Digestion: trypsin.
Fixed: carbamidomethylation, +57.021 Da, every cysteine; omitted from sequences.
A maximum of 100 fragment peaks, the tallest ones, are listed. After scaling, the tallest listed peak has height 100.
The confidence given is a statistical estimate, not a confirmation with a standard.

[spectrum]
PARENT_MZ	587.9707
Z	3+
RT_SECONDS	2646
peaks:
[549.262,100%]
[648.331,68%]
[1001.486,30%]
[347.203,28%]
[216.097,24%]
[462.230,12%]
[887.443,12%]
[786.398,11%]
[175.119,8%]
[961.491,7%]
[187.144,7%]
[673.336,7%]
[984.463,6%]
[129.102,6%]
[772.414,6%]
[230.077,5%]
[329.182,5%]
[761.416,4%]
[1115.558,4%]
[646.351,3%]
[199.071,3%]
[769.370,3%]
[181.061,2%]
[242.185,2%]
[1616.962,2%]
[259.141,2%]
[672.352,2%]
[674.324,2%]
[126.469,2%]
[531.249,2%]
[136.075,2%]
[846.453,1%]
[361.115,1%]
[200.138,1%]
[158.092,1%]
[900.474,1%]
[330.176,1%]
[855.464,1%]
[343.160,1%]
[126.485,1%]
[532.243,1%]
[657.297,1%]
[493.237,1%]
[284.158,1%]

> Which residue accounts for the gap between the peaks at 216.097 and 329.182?
A difference of 113.085 is observed; it matches leucine or isoleucine (L/I), residue mass 113.084.

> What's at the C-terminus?
The residue is arginine (R).

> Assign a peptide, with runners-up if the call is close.
SQIKSEVDNLVSDATR
Est. probability: 0.99

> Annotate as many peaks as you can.
175.119	y(1) +R
347.203	y(3) +AT
462.230	y(4) +D
549.262	y(5) +S
648.331	y(6) +V
761.416	y(7) +L
216.097	b(2) +SQ
329.182	b(3) +I
772.414	b(7)
887.443	b(8) +D
1001.486	b(9) +N
158.092	y(1)-17
259.141	y(2)-17
330.176	y(3)-17
531.249	y(5)-18
199.071	b(2)-17
984.463	b(9)-17
230.077	internal DN
242.185	internal IK
343.160	internal DNL

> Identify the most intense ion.
m/z 549.262 is labelled y(5), which refers to the last 5 residues (SDATR), charge 1+.

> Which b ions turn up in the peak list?
b2, b3, b7, b8 and b9.

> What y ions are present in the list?
y1, y3, y4, y5, y6 and y7.